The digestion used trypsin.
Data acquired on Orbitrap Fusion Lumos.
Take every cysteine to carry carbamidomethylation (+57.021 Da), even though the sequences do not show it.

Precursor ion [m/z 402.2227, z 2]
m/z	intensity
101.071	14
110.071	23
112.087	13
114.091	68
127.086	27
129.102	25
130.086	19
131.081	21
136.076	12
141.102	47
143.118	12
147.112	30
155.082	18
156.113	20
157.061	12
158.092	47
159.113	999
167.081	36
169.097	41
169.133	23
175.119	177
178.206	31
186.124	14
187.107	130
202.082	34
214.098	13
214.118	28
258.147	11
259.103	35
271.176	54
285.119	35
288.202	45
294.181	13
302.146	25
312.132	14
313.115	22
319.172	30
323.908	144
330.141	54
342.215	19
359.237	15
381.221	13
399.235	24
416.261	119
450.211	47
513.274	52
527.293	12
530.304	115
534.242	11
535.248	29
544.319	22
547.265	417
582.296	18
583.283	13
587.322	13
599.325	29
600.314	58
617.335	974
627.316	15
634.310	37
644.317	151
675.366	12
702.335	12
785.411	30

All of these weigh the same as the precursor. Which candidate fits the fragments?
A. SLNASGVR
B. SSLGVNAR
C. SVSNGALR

Selected: C, SVSNGALR. Per candidate, the matched b and y ions number 1 for A, 1 for B and 7 for C.

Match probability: 0.99
Marked peaks:
a2: 159.11
y6: 617.34
y1: 175.12
b2: 187.11
y4: 416.26
y5: 530.30
y6-NH3: 600.31
y2-NH3: 271.18
int SNGA: 330.14
y5-NH3: 513.27
y1-NH3: 158.09
y2: 288.20
b2-H2O: 169.10
int SNG: 259.10
int SN: 202.08
y6-H2O: 599.33
y4-NH3: 399.24
y3-NH3: 342.22
y3: 359.24
Imm-R-NH3: 112.09
Likely also present: TGPPMGSR [z=2] - y3 319.17, y4 450.21, y5 547.27, y6 644.32